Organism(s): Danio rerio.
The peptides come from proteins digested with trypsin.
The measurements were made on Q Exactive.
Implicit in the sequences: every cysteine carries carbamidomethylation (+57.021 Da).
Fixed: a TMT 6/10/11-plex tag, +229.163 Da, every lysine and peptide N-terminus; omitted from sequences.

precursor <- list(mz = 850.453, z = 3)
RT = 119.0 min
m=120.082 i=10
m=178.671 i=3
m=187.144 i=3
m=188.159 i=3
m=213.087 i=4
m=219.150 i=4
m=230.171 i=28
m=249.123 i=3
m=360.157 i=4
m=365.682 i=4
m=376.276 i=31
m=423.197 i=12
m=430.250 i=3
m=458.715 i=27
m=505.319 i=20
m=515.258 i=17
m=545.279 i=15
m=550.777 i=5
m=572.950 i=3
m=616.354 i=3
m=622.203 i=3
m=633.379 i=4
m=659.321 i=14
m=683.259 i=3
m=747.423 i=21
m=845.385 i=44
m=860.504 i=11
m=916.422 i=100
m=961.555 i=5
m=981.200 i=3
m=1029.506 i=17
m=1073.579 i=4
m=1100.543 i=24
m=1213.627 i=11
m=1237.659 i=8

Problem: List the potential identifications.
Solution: AEDNADALALVFETLNQEK
Confidence in the match: very high

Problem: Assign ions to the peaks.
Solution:
y1+ +K	376.276
y2+ +E	505.319
y3+ +Q	633.379
y4+ +N	747.423
y5+ +L	860.504
y6+ +T	961.555
y8+ +FE	1237.659
b2+ +AE	430.250
b3+ +D	545.279
b4+ +N	659.321
b6+ +AD	845.385
b7+ +A	916.422
b8+ +L	1029.506
b9+ +A	1100.543
b10+ +L	1213.627
y3-NH3+	616.354
y7-NH3+	1073.579
immonium F	120.082
tag ion	230.171

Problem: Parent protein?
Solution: Proliferating cell nuclear antigen (pcna, Q9PTP1), residues 92 to 110.

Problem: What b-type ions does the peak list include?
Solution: b2, b3, b4, b6, b7, b8, b9 and b10.

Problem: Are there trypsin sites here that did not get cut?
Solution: No site was missed.